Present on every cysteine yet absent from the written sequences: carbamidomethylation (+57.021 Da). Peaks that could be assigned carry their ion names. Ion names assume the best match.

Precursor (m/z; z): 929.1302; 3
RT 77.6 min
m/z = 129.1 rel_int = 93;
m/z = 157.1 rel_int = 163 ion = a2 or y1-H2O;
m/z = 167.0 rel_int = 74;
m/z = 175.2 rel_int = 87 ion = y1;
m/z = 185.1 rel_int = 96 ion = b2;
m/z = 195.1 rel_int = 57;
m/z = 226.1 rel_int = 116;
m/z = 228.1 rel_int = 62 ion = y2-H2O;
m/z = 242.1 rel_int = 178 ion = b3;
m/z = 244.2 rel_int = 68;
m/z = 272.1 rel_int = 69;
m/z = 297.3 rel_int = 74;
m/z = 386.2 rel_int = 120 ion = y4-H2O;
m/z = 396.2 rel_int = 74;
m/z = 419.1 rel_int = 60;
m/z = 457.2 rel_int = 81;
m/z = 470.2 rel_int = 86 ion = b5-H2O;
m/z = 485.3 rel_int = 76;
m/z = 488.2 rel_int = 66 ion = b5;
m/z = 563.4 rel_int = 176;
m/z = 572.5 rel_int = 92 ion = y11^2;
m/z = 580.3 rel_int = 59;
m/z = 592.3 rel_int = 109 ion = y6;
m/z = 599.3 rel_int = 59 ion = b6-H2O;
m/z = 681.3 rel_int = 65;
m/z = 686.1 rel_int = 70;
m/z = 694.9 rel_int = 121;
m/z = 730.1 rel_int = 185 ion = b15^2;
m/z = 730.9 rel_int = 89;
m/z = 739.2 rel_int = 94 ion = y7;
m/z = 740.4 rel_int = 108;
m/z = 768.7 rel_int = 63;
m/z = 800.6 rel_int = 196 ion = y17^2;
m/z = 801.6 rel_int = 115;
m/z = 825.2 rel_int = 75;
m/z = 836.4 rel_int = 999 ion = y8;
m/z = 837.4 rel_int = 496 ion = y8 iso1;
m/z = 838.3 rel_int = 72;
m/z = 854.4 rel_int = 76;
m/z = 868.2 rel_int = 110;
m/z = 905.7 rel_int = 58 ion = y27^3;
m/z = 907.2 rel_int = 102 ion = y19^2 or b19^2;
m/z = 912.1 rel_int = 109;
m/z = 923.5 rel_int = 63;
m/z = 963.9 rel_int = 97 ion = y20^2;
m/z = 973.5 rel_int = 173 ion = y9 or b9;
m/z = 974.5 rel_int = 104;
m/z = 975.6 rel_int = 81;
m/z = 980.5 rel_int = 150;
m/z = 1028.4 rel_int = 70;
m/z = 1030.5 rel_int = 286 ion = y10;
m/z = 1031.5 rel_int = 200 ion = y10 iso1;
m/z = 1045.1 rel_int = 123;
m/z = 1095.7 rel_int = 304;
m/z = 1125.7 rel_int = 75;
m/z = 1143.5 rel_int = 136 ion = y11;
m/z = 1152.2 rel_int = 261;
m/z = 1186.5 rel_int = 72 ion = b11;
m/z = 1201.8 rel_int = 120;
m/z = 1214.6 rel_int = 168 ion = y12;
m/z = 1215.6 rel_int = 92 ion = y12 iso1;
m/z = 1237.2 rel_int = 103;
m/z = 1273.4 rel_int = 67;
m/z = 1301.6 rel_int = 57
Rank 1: ALGMDEDKLNVSGGAIALGHPFGMTGAR
Certainty: 99%
Mods: none | Formula: C119H193N35O38S2 | Calculated monoisotopic mass: 2784.3687 Da | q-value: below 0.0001 | From protein: Beta-ketoadipyl CoA thiolase (MSMEG_5273, A0R2Y1) | Position in protein: 341-368 | Species: Mycolicibacterium smegmatis | Order taken from the database: M4-D5, E6-K8, L9-V11, S12-A15, G19-H20, G23-A27

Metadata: The sample was prepared from Mycolicibacterium smegmatis. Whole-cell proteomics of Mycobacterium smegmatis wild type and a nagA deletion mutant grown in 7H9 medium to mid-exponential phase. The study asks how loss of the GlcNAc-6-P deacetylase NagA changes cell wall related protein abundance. The sample: material: whole cells; medium: Middlebrook 7H9; time: mid-exponential phase (OD600 0.8); genotype: nagA deletion mutant. The sample was digested using trypsin. Data acquired on Orbitrap Fusion. Fragment masses are of low resolution, good to about 0.5 m/z.